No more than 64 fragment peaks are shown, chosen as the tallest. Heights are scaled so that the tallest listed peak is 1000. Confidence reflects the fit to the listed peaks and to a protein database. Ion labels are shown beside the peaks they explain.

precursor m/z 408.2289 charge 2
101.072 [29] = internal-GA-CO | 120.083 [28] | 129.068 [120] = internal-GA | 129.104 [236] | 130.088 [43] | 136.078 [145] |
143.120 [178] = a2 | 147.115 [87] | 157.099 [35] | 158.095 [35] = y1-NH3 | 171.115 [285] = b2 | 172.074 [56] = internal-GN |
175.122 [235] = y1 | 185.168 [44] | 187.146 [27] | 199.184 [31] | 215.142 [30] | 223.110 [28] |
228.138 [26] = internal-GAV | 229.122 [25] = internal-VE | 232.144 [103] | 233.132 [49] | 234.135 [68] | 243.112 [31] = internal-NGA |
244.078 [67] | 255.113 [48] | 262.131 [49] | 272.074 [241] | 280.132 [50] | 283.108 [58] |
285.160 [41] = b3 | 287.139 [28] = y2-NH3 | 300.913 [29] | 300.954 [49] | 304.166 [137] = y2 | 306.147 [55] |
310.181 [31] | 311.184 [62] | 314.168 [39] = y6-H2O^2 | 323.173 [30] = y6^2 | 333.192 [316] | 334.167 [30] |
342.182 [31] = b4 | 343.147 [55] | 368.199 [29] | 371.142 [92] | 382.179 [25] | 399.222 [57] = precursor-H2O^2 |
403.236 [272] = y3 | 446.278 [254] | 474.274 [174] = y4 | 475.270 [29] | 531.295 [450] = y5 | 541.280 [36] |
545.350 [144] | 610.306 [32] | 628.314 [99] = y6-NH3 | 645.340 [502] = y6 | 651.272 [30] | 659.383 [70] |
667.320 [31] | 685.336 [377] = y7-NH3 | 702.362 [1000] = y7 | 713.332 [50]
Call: LGNGAVER [99%]
Molecular formula: C33H58N12O12
Calculated monoisotopic mass: 814.4297 Da
Mass error: +16.6 ppm
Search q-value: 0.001
Protein's organism: Carnobacterium maltaromaticum
Observed mass: 814.443 Da
Termini: one end was not made by the enzyme

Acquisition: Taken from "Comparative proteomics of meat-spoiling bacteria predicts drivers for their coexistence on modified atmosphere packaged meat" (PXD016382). The sample: material: bacterial cells; medium: meat simulation medium; time: exponential growth phase. Digestion protease: trypsin. The instrument in this experiment was Q Exactive HF-X; ions were fragmented by HCD.